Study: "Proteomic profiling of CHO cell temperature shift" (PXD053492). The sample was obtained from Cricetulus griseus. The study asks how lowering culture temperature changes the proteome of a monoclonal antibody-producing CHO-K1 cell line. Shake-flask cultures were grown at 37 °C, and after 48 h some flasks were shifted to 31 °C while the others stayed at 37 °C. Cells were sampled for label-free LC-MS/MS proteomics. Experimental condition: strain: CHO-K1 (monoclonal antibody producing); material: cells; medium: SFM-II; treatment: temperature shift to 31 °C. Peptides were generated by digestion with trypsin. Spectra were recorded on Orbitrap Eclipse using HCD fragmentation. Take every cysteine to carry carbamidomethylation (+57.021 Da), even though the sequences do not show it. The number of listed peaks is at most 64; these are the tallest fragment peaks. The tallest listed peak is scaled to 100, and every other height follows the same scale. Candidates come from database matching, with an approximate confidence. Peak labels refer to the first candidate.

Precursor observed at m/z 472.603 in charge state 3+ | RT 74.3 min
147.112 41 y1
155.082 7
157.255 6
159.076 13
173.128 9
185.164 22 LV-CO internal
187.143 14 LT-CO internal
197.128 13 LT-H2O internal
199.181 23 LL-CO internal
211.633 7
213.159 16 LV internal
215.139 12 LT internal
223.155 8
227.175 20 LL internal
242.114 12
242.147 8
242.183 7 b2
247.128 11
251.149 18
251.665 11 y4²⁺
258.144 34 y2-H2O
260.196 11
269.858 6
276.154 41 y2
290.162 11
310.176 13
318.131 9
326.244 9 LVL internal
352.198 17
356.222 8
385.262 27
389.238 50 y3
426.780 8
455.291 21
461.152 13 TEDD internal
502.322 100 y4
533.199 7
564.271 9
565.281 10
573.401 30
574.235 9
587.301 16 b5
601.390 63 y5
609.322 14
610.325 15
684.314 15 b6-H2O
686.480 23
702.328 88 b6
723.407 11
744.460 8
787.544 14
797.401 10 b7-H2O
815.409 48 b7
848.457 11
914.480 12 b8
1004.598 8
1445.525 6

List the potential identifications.
1. KLTEDDLVLLEK (prob. 0.99)

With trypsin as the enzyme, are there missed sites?
1 altogether: after K1.

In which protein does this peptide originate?
Phospholipase A-2-activating protein (Plaa, G3HH63), residues 567 to 578.

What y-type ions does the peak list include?
y1, y2, y3, y4 and y5.

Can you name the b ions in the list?
b2, b5, b6, b7 and b8.